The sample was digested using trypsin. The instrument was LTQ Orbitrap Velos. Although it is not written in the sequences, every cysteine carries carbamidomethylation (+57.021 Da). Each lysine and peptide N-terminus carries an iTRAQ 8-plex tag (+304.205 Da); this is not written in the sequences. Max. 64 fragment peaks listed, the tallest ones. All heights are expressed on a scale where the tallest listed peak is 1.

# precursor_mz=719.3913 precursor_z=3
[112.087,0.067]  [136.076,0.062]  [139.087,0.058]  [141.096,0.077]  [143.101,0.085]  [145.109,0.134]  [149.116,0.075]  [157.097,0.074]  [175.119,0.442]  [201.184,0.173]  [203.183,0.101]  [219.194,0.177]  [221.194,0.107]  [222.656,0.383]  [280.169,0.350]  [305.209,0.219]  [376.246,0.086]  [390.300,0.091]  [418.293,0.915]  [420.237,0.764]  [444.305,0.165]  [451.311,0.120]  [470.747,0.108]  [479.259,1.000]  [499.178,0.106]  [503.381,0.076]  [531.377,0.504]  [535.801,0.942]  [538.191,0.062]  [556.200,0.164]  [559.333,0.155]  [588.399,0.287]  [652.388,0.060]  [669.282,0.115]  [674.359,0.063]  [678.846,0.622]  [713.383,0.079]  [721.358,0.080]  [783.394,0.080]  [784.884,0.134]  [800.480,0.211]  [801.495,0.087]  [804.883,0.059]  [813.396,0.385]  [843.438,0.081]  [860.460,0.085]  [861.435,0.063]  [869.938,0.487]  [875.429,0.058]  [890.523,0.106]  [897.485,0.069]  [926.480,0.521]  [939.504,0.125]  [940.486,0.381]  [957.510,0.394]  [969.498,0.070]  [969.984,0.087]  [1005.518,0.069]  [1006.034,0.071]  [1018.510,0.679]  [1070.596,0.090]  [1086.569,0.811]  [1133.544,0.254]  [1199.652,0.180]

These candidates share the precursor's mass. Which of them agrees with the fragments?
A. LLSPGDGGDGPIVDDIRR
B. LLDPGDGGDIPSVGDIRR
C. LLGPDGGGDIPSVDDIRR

C
In terms of matched b and y ions, the counts are 11 for A, 11 for B and 21 for C.

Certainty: 99%
Matched peaks: 112.087 [imm(R-NH3)] | 175.119 [y1+] | 222.656 [y3++] | 280.169 [y4++] | 390.300 [a1+] | 418.293 [b1+] | 444.305 [y3+] | 470.747 [y8-NH3++] | 479.259 [y8++] | 499.178 [int(PDGGGD)] | 503.381 [a2+] | 531.377 [b2+] | 535.801 [y9++] | 559.333 [y4+] | 588.399 [b3+] | 674.359 [y5+] | 678.846 [y13++] | 713.383 [precursor-H2O+++] | 784.884 [y15++] | 800.480 [b5+] | 804.883 [y16-NH3++] | 813.396 [y16++] | 843.438 [y7-NH3+] | 860.460 [y7+] | 861.435 [y17-NH3++] | 869.938 [y17++] | 939.504 [y8-H2O+] | 940.486 [y8-NH3+] | 957.510 [y8+] | 1070.596 [y9+] | 1086.569 [b9+] | 1199.652 [b10+]